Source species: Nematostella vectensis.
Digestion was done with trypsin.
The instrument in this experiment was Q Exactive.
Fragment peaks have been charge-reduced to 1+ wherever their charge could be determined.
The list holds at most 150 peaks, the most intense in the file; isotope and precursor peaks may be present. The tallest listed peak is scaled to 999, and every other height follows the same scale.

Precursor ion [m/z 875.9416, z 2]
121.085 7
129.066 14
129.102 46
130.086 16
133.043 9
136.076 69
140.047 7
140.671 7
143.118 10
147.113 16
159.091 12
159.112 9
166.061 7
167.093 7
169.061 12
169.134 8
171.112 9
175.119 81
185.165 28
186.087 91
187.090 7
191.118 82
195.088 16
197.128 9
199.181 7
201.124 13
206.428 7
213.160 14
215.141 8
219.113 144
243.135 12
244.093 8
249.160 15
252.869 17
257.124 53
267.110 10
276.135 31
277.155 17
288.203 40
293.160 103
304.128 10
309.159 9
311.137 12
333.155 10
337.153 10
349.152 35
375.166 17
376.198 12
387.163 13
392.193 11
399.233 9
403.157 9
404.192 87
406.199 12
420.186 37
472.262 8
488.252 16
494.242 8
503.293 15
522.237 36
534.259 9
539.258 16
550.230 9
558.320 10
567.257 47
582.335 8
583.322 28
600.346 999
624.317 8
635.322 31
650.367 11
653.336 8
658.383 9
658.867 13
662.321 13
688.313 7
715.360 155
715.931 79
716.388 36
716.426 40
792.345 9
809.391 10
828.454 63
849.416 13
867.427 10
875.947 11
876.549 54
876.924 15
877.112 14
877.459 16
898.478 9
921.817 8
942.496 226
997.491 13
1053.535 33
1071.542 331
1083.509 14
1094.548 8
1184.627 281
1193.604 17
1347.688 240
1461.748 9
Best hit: FAGQYLENLDPSQLR (99%)
Mods: none
Monoisotopic mass: 1749.8686 Da
Share of listed intensity explained: 73%
Bond coverage: 11 of 14
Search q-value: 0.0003
Protein match: Tudor domain-containing protein (NEMVEDRAFT_v1g246510, A7SP53)
Position in protein: 14-28
Taxon: Nematostella vectensis
Measured neutral mass: 1749.869 Da
Fragment matches: y_5+ = 600.346, y_9+ = 1071.542, y_10+ = 1184.627, y_11+ = 1347.688, y_8+ = 942.496, b_2+ = 219.113, internal GQ = 186.087, b_4+ = 404.192, a_2+ = 191.118, y_1+ = 175.119, immonium Y = 136.076, y_7+ = 828.454, internal AGQ = 257.124, b_5+ = 567.257, y_2+ = 288.203, internal AGQY = 420.186, internal GQY = 349.152, y_9-H2O+ = 1053.535, b_3+ = 276.135, y_5-NH3+ = 583.322, internal YL = 277.155, a_5+ = 539.258, y_4+ = 503.293, internal YL-CO = 249.160, internal AG = 129.066, b_4-NH3+ = 387.163, a_4+ = 376.198, internal LE = 243.135, internal YLE = 406.199, p++ = 875.947, p-NH3++ = 867.427, b_7+ = 809.391, b_5-NH3+ = 550.230, internal QYLE = 534.259, y_3-NH3+ = 399.233, internal LE-CO = 215.141, internal EN = 244.093, y_5-H2O+ = 582.335, internal GQ M+1 = 187.090